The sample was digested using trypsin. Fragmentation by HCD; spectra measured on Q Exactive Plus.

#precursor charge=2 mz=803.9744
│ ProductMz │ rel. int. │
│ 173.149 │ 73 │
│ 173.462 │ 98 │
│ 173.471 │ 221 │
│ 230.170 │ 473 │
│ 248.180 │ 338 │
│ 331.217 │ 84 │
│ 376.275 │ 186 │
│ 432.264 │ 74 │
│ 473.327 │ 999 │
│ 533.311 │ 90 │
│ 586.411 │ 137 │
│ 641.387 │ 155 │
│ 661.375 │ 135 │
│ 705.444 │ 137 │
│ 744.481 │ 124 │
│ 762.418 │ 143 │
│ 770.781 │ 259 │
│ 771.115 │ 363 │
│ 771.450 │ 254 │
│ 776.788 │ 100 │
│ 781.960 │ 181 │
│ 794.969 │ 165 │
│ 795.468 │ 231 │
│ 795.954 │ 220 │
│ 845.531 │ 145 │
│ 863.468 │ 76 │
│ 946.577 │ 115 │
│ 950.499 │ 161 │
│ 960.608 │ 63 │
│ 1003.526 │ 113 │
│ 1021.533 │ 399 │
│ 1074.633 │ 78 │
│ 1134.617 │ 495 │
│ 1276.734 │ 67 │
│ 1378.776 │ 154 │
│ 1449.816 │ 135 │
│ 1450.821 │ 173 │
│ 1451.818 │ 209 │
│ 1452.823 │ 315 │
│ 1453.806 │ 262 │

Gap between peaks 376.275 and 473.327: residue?
Peak-to-peak difference 97.052; matches proline (P), residue mass 97.053.

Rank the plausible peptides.
* (tmt)-TTTQTTSALPK(tmt) (99%)

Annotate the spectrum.
230.17  cleaved tag
331.22  b1
376.28  y1
432.26  b2
473.33  y2
533.31  b3
586.41  y3
661.38  b4
744.48  y5
762.42  b5
794.97  p-H2O²⁺
795.47  p-H2O²⁺ M+1
845.53  y6
863.47  b6
946.58  y7
950.50  b7
1003.53  b8-H2O
1021.53  b8
1074.63  y8
1134.62  b9
1276.73  y10

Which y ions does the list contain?
y1, y2, y3, y5, y6, y7, y8 and y10.

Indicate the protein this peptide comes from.
Hpc2-related domain-containing protein (CTHT_0017310, G0S2I1, Chaetomium thermophilum), residues 286 to 296.